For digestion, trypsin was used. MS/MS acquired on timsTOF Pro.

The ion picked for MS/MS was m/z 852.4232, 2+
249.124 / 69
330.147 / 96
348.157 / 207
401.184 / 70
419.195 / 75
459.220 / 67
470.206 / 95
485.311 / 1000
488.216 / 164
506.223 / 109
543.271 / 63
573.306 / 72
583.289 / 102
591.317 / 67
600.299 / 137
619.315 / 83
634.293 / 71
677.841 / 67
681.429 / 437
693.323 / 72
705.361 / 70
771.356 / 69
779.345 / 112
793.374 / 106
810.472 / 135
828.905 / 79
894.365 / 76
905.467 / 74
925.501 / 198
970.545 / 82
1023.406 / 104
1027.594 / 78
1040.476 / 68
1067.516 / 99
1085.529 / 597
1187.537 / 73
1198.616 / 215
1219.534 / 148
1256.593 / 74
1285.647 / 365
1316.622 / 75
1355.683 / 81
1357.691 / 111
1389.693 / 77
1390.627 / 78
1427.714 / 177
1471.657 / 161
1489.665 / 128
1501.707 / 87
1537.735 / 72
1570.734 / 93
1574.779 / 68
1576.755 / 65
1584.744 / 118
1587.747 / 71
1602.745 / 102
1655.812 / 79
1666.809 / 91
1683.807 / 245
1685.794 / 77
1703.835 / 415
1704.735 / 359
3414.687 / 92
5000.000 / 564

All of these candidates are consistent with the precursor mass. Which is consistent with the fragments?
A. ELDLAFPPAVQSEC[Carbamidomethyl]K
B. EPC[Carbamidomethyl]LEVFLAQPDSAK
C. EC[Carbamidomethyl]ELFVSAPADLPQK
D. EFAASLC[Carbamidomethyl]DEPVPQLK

D; EFAASLC[Carbamidomethyl]DEPVPQLK. Ion types: b and y; matched: 1 for A, 1 for B, 3 for C and 18 for D.

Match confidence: 99%
Peak annotations: y4 = 485.31, y6 = 681.43, y7 = 810.47, y8 = 925.50, y9 = 1085.53, y9^2+ = 543.27, y10 = 1198.62, y11 = 1285.65, y13 = 1427.71, y14 = 1574.78, b3 = 348.16, b4 = 419.20, b5 = 506.22, b6 = 619.32, b7 = 779.35, b8 = 894.37, b9 = 1023.41, b11 = 1219.53, y9-H2O = 1067.52, y13-H2O^2+ = 705.36, b3-H2O = 330.15, b4-H2O = 401.18, b5-H2O = 488.22, a2 = 249.12, a6 = 591.32, p = 1703.84